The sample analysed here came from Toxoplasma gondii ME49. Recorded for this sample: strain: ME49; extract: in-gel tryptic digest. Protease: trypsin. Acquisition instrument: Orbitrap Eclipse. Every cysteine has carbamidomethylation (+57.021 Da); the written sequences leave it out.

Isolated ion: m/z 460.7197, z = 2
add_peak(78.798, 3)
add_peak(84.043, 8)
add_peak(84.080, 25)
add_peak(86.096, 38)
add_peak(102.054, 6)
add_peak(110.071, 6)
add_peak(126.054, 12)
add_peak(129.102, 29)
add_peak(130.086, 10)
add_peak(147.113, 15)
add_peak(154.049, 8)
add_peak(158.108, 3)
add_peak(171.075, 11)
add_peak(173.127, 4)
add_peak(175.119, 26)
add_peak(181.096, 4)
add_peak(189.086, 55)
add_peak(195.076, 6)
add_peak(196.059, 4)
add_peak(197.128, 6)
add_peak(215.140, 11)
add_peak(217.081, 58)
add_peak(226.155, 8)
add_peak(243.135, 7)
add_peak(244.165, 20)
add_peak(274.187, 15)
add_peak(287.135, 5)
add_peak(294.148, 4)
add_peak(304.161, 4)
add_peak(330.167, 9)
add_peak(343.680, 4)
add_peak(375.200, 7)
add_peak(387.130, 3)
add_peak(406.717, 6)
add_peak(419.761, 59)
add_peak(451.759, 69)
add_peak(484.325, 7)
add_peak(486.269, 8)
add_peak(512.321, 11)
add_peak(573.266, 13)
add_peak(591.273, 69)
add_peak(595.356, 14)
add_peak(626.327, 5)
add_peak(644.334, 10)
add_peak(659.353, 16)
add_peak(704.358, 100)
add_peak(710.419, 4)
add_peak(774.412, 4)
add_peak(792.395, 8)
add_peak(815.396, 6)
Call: SELESAER
Estimated confidence: 99%
Calculated monoisotopic mass: 919.4247 Da; Explained intensity: 51%; Bonds covered: 5 of 7; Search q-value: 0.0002; Residues the ladder does not order: S1-E2, E4-S5
Fragment assignments:
* 84.043 = Imm-E-18
* 86.096 = Imm-L/I
* 102.054 = Imm-E
* 175.119 = y1
* 189.086 = a2
* 215.140 = int. EL-28
* 217.081 = b2
* 243.135 = int. EL
* 287.135 = y2-17
* 304.161 = y2
* 330.167 = b3
* 343.680 = y6-18^2
* 375.200 = y3
* 573.266 = y5-18
* 591.273 = y5
* 704.358 = y6
* 815.396 = y7-18